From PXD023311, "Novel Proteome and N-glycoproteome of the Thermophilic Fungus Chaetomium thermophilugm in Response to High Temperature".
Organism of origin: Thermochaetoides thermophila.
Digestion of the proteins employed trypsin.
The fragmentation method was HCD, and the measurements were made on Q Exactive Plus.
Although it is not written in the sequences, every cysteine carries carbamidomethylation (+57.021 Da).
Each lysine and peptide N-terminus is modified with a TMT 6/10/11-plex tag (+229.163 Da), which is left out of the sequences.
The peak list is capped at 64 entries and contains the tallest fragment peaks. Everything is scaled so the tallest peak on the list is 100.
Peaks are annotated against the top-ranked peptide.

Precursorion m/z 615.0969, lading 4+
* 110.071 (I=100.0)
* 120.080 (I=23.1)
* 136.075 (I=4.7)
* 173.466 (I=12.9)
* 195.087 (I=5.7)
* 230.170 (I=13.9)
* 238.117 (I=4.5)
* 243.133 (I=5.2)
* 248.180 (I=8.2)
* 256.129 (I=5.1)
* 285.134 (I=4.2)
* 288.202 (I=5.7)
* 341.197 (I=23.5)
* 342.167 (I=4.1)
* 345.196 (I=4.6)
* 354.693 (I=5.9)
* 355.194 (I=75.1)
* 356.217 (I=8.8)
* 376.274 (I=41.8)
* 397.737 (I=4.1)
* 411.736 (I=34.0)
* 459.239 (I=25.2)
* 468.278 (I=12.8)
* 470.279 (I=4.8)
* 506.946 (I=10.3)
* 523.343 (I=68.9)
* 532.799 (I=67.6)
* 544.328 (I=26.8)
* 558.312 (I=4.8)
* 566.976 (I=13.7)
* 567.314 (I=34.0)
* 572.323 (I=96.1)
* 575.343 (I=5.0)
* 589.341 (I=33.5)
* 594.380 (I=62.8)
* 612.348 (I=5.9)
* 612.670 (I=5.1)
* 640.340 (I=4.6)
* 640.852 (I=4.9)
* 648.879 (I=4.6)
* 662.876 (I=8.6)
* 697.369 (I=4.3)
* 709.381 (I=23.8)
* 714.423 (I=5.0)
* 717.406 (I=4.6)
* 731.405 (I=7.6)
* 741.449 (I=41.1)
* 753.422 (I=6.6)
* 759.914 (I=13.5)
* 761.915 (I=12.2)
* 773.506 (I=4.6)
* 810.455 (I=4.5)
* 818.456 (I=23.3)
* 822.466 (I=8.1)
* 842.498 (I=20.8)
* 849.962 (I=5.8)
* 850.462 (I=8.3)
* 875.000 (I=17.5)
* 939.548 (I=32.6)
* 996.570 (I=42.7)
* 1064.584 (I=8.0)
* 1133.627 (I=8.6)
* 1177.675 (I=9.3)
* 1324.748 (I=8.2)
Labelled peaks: [(110.071, "imm(H)"), (120.080, "imm(F)"), (195.087, "int. HG"), (230.170, "whole tag"), (238.117, "int. GPT-H2O"), (243.133, "int. LE"), (256.129, "int. GPT"), (285.134, "int. FH"), (345.196, "b1"), (355.194, "b4++"), (356.217, "int. LLE"), (376.274, "y1"), (411.736, "b5++"), (459.239, "b2"), (468.278, "b6++"), (470.279, "y6++"), (506.946, "b11+++"), (523.343, "y2"), (532.799, "b7++"), (544.328, "a3"), (558.312, "y8-H2O++"), (567.314, "y8++"), (572.323, "b3"), (589.341, "b8++"), (594.380, "y3"), (640.852, "y9++"), (662.876, "b9++"), (709.381, "b4"), (731.405, "b10++"), (741.449, "y4"), (759.914, "b11++"), (761.915, "y11++"), (818.456, "y12++"), (822.466, "b5"), (842.498, "y5"), (849.962, "b13-H2O++"), (850.462, "b13-H2O++ iso1"), (875.000, "y13++"), (939.548, "y6"), (996.570, "y7"), (1064.584, "b7"), (1133.627, "y8"), (1177.675, "b8"), (1324.748, "b9")]
Assignment: DNIHLLELFHGPTFAFK - 99%
Modified residues: only the fixed ones
Precursor mass error: -1.5 ppm
Matched intensity: 89%
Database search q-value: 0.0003
Precursor neutral mass: 2456.358 Da